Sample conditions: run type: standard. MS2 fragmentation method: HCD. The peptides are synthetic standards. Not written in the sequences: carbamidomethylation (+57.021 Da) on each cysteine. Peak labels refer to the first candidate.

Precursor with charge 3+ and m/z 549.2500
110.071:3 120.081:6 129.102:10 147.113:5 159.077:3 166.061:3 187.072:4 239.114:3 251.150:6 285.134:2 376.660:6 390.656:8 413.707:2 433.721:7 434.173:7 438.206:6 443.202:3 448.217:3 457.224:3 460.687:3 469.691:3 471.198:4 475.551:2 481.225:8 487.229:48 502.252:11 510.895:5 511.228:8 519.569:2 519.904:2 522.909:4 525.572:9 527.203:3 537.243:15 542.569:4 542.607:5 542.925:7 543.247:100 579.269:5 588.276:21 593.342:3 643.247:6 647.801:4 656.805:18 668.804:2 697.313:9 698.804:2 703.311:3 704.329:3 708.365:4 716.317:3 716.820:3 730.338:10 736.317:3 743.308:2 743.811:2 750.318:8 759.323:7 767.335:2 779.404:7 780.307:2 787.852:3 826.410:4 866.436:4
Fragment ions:
110.071 → Imm-H
120.081 → Imm-F
129.102 → y1-H2O
147.113 → y1
159.077 → a2
187.072 → b2
285.134 → internal-FH
390.656 → b7++
433.721 → y8++
434.173 → b8++
438.206 → y12+++
443.202 → a4
448.217 → y4-NH3
460.687 → b9-H2O++
469.691 → b9++
471.198 → b4
487.229 → y13+++
502.252 → y9++
525.572 → y14+++
527.203 → b10++
543.247 → precursor-H2O+++
579.269 → y11-H2O++
588.276 → y11++
593.342 → y5
643.247 → b6
647.801 → y12-H2O++
656.805 → y12++
708.365 → y6
730.338 → y13++
750.318 → b14++
779.404 → y7
780.307 → b7
787.852 → y14++
866.436 → y8
Sequence: ADFHGDHSADKNGFK
Probability correct: 99%
Monoisotopic mass: 1644.7281 Da; Error: +0.1 ppm; Share of listed intensity explained: 72%; Bonds covered: 10 of 14; Precursor neutral mass: 1644.728 Da